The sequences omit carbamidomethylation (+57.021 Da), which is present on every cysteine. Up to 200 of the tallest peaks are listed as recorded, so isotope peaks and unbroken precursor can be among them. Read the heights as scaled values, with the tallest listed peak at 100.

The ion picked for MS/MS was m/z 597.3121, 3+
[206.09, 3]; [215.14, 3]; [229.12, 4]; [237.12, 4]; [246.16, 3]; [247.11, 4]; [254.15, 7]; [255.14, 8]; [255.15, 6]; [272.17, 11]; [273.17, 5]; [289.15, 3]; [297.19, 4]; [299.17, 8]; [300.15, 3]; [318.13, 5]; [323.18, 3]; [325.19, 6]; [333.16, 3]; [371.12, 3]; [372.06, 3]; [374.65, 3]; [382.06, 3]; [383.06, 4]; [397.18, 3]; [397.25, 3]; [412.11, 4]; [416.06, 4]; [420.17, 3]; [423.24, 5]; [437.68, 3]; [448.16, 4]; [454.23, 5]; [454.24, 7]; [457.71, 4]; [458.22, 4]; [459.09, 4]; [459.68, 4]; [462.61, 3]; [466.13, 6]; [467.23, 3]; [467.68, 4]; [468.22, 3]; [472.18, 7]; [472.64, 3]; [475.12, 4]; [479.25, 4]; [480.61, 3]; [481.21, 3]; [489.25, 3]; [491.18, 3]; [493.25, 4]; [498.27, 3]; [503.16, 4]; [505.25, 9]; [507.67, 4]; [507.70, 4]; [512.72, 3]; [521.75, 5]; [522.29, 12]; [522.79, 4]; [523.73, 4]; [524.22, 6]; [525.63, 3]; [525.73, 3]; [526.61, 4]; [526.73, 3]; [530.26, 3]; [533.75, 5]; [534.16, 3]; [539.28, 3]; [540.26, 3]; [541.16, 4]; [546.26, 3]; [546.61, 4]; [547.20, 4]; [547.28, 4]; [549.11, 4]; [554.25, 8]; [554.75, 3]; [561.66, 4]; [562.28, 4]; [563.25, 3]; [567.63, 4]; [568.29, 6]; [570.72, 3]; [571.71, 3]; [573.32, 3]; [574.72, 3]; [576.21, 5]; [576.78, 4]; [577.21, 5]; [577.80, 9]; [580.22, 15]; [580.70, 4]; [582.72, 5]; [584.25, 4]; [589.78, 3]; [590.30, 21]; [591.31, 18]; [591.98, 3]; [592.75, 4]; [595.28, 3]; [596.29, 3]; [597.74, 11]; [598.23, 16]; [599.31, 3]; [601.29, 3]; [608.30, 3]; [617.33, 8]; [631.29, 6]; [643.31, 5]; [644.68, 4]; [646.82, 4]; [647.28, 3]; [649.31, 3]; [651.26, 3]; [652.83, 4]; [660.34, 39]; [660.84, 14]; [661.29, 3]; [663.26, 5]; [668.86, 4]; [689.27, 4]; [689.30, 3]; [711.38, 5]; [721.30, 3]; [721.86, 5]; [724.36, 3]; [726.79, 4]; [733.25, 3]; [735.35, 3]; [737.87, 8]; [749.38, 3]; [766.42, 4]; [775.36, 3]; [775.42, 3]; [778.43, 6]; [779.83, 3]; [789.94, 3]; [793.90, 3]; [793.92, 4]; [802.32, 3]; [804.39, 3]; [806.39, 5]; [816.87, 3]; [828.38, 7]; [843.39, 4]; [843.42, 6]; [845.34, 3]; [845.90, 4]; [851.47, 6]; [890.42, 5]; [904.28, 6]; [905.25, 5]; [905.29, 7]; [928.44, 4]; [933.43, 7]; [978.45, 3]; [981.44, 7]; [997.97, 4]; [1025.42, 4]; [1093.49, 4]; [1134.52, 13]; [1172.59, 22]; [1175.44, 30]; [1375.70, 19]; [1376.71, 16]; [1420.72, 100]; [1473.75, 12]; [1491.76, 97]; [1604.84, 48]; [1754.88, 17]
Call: ANLATFEAQRAEIEAR (0.90)
Modifications: none; Calculated monoisotopic mass: 1788.9119 Da; Matched intensity: 35%; Observed mass: 1788.914 Da
Matched peaks:
- y2, 246.16
- b3, 299.17
- b5-NH3, 454.23
- y9 2+, 522.29
- y9 2+ iso1, 522.79
- y10-H2O 2+, 577.80
- y5-H2O, 599.31
- b6-NH3, 601.29
- y5, 617.33
- b12-NH3 2+, 643.31
- y11 2+, 660.34
- y11 2+ iso1, 660.84
- y13-NH3 2+, 737.87
- y14-H2O 2+, 793.92
- y10, 1172.59
- y12, 1420.72
- y13-H2O, 1473.75
- y13, 1491.76
- y14, 1604.84

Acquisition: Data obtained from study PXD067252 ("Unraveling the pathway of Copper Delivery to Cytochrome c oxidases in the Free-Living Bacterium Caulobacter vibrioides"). The biological material was derived from Caulobacter vibrioides NA1000. Peptides were produced with trypsin as the protease. Run on timsTOF Pro.